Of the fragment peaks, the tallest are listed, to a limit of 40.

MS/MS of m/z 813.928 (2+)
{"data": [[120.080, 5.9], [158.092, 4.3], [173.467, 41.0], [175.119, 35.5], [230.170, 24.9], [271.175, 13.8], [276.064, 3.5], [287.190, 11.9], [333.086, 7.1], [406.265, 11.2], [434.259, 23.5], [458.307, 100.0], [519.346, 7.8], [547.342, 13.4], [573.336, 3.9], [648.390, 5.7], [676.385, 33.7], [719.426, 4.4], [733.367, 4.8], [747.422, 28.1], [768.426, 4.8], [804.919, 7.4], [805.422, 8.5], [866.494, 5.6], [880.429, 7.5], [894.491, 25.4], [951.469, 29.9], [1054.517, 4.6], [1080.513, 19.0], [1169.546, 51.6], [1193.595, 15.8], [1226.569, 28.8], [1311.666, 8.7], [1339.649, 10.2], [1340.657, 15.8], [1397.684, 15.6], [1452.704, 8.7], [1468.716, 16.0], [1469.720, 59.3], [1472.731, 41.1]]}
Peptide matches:
  (+229.16)-GFLEAFC(+57.02)DGILR (high, 99%)
Elemental formula: C71[13C]4H116N17[15N]O20S | Calculated monoisotopic mass: 1625.8439 Da | Matched intensity: 75% | Bond coverage: 11 of 11 | Taxon: Chaetomium thermophilum | Order taken from the database: none
Interpreted peaks: 120.080 imm. F, 158.092 y(1)-NH3+, 175.119 y(1)+, 230.170 cleaved tag, 271.175 y(2)-NH3+, 276.064 internal C(+57.02)D, 287.190 b(1)+, 333.086 internal C(+57.02)DG, 406.265 a(2)+, 434.259 b(2)+, 458.307 y(4)+, 519.346 a(3)+, 547.342 b(3)+, 573.336 y(5)+, 648.390 a(4)+, 676.385 b(4)+, 719.426 a(5)+, 733.367 y(6)+, 747.422 b(5)+, 804.919 precursor-H2O++, 805.422 precursor-H2O++ isotope, 866.494 a(6)+, 880.429 y(7)+, 894.491 b(6)+, 951.469 y(8)+, 1054.517 b(7)+, 1080.513 y(9)+, 1169.546 b(8)+, 1193.595 y(10)+, 1226.569 b(9)+, 1339.649 b(10)+, 1340.657 y(11)+

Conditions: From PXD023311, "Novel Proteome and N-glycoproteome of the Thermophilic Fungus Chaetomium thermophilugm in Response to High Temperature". The biological source of the sample is Thermochaetoides thermophila. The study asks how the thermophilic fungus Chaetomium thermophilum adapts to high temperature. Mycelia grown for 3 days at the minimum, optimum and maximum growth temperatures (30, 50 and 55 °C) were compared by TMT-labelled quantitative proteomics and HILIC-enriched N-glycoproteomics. Sample conditions: strain: CGMCC 3.17990; material: mycelium; medium: CCM medium; time: 3 days growth; temperature: 30, 50 and 55 °C mixed in one TMT set; fraction: 15. Digestion: trypsin. Instrument used: Q Exactive Plus. Fragmentation used: HCD.